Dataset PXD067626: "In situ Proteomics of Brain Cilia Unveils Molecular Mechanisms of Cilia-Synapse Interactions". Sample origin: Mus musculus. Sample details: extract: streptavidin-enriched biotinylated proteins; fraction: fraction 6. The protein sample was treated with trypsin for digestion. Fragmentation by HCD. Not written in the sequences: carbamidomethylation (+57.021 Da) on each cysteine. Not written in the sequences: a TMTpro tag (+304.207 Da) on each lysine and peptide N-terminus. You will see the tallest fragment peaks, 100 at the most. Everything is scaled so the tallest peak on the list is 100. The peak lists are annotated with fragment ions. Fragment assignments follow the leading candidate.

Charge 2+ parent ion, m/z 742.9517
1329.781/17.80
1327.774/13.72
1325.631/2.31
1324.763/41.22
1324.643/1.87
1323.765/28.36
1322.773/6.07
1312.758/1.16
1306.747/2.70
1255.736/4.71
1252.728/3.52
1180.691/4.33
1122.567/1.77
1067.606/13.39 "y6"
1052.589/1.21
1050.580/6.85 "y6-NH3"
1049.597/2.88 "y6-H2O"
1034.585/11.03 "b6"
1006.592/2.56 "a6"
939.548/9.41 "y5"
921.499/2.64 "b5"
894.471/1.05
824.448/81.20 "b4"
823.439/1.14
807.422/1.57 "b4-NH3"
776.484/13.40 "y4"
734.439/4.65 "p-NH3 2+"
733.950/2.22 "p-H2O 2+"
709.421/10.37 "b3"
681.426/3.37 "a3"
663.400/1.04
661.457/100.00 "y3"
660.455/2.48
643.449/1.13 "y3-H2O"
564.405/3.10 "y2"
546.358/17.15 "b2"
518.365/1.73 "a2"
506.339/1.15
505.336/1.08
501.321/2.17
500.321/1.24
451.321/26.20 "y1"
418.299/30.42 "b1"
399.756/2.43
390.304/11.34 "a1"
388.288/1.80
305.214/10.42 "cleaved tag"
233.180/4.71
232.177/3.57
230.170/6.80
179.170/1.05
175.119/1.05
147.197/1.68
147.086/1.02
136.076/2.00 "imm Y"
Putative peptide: IQYDPIK
ID confidence: firm, 99%
Other candidates: none
Chemical formula: C57[13C]14H115N11[15N]4O18
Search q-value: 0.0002
Protein: Intermembrane lipid transfer protein VPS13A (Vps13a, Q5H8C4)
Neutral mass: 1483.889 Da
Order not fixed by the main ion series: none